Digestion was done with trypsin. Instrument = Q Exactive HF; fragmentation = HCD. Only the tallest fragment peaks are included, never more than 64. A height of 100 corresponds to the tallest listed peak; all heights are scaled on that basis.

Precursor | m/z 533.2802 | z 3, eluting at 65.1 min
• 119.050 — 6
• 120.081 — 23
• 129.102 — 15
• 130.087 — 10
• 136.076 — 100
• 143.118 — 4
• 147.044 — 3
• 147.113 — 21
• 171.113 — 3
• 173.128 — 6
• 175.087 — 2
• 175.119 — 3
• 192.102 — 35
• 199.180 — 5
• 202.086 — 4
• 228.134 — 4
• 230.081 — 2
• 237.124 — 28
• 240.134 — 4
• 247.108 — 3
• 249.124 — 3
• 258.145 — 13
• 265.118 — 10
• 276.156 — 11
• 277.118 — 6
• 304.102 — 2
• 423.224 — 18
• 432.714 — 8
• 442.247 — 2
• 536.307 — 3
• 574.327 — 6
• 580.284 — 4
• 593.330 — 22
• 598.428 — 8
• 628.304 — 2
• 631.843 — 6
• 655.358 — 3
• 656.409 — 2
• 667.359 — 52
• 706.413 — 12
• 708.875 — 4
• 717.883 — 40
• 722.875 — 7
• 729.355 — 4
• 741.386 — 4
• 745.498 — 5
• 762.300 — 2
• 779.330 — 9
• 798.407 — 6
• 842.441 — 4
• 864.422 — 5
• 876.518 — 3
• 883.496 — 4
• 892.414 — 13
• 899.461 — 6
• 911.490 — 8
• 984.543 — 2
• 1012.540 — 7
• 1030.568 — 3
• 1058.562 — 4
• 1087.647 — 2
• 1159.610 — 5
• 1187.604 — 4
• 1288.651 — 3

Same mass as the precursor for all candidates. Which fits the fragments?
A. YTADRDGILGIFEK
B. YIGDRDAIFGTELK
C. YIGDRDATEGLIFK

Which one? A, YTADRDGILGIFEK.

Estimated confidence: near certain, 99%
Annotated peaks: 147.113 is y1; 276.156 is y2; 423.224 is y3; 536.307 is y4; 593.330 is y5; 706.413 is y6; 876.518 is y8; 574.327 is y10(2+); 631.843 is y11(2+); 667.359 is y12(2+); 717.883 is y13(2+); 265.118 is b2; 779.330 is b7; 892.414 is b8; 129.102 is y1-H2O; 130.087 is y1-NH3; 258.145 is y2-H2O; 708.875 is y13-H2O(2+); 247.108 is b2-H2O; 762.300 is b7-NH3; 237.124 is a2; 864.422 is a8; 143.118 is int GI-CO; 171.113 is int GI; 249.124 is int FE-CO; 277.118 is int FE; 120.081 is imm F; 136.076 is imm Y